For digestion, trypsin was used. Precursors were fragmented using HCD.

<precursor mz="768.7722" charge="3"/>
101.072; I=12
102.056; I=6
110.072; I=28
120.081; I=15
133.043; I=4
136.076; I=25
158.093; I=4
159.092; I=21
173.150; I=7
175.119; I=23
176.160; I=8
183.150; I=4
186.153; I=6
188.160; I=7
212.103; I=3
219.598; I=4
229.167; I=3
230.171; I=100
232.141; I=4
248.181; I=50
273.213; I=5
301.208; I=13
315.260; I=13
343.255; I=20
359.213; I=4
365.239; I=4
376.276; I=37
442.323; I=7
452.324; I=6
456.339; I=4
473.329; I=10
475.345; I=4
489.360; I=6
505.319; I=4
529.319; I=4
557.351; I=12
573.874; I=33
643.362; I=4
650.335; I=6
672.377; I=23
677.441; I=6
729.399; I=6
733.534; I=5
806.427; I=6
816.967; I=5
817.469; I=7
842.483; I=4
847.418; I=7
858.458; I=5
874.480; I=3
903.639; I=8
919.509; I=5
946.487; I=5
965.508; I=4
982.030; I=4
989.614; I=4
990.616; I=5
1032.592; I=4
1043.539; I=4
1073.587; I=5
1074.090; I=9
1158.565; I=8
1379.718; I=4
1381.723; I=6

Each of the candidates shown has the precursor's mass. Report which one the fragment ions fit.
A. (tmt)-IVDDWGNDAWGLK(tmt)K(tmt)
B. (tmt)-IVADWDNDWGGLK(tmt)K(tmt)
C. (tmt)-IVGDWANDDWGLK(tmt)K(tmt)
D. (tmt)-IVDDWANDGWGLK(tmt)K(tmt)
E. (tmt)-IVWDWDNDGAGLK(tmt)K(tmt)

Answer: D

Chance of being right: 99%
Fragment ions: 230.171 is tag ion; 376.276 is y1; 573.874 is y6++; 672.377 is b4; 159.092 is Imm-W; 343.255 is b1; 315.260 is a1; 557.351 is b3; 1158.565 is b8; 903.639 is y4; 442.323 is b2; 817.469 is y10++ iso1; 452.324 is y4++; 816.967 is y10++; 858.458 is b5; 733.534 is y2; 1043.539 is b7; 874.480 is y11++